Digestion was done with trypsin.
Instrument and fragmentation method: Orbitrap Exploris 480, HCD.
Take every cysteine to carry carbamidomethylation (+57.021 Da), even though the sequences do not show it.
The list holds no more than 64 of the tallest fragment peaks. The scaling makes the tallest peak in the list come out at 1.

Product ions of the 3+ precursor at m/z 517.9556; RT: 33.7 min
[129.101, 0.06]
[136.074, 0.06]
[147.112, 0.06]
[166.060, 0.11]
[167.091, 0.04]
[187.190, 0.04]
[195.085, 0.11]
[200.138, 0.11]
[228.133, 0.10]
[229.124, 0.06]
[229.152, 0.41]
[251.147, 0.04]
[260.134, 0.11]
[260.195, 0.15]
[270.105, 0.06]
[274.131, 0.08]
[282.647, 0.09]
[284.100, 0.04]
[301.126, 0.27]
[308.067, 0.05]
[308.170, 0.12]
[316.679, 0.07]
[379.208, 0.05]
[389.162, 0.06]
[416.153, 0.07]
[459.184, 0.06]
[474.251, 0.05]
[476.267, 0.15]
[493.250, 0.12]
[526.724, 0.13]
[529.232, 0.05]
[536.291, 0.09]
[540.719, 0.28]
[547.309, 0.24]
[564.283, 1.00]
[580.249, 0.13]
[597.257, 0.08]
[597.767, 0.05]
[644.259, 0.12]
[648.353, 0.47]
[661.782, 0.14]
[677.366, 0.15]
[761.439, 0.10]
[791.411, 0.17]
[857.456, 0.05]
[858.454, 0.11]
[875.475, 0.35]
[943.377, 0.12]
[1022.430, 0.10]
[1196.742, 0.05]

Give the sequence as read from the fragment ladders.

The precursor appears at m/z 517.9556 with charge 3+; its neutral mass is 1550.845 Da.

For the y series, read from the C-terminus and start from water plus a proton (19.018):
y1 147.112: +128.094 = K
y2 260.195: +113.083 = L/I
y4 476.267: +216.072 = a gap (could be D + T, or E + S, in either order)
y5 547.309: +71.042 = A
y6 648.353: +101.044 = T
y7 761.439: +113.086 = L/I
y8 875.475: +114.036 = N
Difference between MH+ and the last y ion: 676.38 = an open gap

b ladder, starting at 1.007 for a proton, read from the N-terminus:
b2 195.085: +194.078 = a gap (could be G + H, in either order)
b3 308.170: +113.085 = L/I
b4 379.208: +71.038 = A
b5 493.250: +114.042 = N
b6 564.283: +71.033 = A
b7 677.366: +113.083 = L/I
b8 791.411: +114.045 = N

Result: <gap 194.078>LANALNLTA<gap 216.072>LK, incomplete where a mass is shown. Any L could be I.

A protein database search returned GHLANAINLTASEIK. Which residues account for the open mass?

The gap of 194.078 is GH, calculated 194.080.
The gap of 216.072 is SE, calculated 216.075.
Its calculated mass is 1550.842 Da, and the precursor gives 1550.845.

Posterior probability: 99%
Labelled peaks: {"564.283": "b6", "648.353": "y6", "875.475": "y8", "547.309": "y5", "791.411": "b8", "260.195": "y2", "476.267": "y4", "677.366": "b7", "493.250": "b5", "308.170": "b3", "195.085": "b2", "858.454": "y8-NH3", "200.138": "int. IN-CO", "228.133": "int. IN", "761.439": "y7", "536.291": "a6", "282.647": "b6 2+", "274.131": "b6-NH3 2+", "129.101": "y1-H2O", "389.162": "int. TASE", "147.112": "y1", "857.456": "y8-H2O", "379.208": "b4", "167.091": "a2", "251.147": "int. HL"}